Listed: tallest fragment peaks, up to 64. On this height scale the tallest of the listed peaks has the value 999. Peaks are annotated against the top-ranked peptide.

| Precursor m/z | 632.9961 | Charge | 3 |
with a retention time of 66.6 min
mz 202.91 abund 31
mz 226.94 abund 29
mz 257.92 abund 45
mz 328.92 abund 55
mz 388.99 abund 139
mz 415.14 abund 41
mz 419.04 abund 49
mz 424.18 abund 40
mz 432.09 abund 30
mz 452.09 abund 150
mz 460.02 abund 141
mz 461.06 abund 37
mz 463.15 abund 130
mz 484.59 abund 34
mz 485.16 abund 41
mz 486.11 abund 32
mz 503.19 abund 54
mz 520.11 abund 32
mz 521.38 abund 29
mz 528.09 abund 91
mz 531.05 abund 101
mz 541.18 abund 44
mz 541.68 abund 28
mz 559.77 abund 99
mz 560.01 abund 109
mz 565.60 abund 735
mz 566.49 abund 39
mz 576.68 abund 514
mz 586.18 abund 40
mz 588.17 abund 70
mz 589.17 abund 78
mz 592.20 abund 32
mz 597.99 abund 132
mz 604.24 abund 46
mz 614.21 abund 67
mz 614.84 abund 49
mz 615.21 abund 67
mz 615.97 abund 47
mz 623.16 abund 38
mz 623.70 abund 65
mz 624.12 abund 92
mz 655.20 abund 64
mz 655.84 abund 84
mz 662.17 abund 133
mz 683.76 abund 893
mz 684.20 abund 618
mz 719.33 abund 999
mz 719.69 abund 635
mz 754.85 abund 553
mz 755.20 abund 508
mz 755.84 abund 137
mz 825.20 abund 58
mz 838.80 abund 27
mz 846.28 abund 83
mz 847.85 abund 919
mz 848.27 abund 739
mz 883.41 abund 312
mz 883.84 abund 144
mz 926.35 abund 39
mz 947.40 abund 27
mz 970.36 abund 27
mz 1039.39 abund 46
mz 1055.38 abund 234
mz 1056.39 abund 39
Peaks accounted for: 484.59 = y8++ | 541.18 = y9++ | 597.99 = y10++ | 655.20 = y11++ | 683.76 = y12++ | 719.33 = y13++ | 754.85 = y14++ | 847.85 = y15++ | 565.60 = y15+++ | 883.41 = y16++ | 202.91 = b2 | 388.99 = b3 | 460.02 = b4 | 531.05 = b5 | 588.17 = b6 | 461.06 = b4 M+1
Interpretation: MAWAAGDIIENRPPLSR - 99%
Precursor mass error: -0.6 ppm | Precursor neutral mass: 1895.966 Da

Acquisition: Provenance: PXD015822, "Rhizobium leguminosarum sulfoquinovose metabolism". The sample was taken from Rhizobium cf. leguminosarum. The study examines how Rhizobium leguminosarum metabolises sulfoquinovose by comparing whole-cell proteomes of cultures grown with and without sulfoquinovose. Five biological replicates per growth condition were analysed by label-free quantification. Sample conditions: material: whole cell lysate; treatment: sulfoquinovose. The digestion used trypsin. Fragmentation was carried out by CID, with LTQ Orbitrap Elite as the instrument. Fragment m/z values are accurate only to about 0.5.